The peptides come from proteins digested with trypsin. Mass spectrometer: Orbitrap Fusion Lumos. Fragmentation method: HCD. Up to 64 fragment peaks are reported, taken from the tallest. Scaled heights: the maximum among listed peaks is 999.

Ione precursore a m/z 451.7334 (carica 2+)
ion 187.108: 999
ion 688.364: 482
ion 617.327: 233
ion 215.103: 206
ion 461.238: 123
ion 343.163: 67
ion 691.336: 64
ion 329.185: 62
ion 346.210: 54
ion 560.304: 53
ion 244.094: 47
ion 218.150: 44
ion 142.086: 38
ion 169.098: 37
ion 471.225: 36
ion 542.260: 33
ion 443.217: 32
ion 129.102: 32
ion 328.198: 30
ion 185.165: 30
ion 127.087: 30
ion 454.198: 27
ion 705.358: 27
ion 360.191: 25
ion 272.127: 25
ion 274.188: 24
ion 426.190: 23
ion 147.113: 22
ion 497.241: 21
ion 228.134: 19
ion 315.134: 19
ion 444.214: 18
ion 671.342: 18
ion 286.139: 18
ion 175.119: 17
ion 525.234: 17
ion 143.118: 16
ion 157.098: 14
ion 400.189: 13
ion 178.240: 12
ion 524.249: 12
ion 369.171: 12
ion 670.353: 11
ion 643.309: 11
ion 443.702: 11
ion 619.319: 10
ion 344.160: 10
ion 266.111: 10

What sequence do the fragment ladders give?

The precursor's neutral mass is 901.452 Da, given m/z 451.7334 and charge 2+.

The y ladder begins at 19.018 (water plus a proton) and is read from the C-terminus:
y1 147.113: +128.095 = K
y2 218.150: +71.037 = A
y3 346.210: +128.060 = Q
y4 461.238: +115.028 = D
y5 560.304: +99.066 = V
y6 617.327: +57.023 = G
y7 688.364: +71.037 = A
Subtract the last y ion from the whole peptide (MH+): 214.10 = a gap that could be D + V

Here is the b series, read from the N-terminus and starting from a proton (1.007):
b2 215.103: +214.096 = a gap that could be D + V
b3 286.139: +71.036 = A
b4 343.163: +57.024 = G

Putting the steps together: [214.096 Da]AGVDQAK. This is not a full sequence.

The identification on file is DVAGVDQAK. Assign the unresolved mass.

DV weighs 214.095, for the gap of 214.096.
Whole peptide: calculated 901.451 Da, measured 901.452.

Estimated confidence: 0.99
Peak identities:
- 129.102: y(1)-H2O
- 147.113: y(1)
- 157.098: GV internal
- 187.108: a(2)
- 215.103: b(2)
- 218.150: y(2)
- 228.134: VAG internal
- 244.094: DQ internal
- 272.127: GVD internal
- 286.139: b(3)
- 328.198: y(3)-H2O
- 329.185: y(3)-NH3
- 343.163: b(4)
- 346.210: y(3)
- 443.217: precursor-NH3^2+
- 444.214: y(4)-NH3
- 461.238: y(4)
- 560.304: y(5)
- 617.327: y(6)
- 670.353: y(7)-H2O
- 671.342: y(7)-NH3
- 688.364: y(7)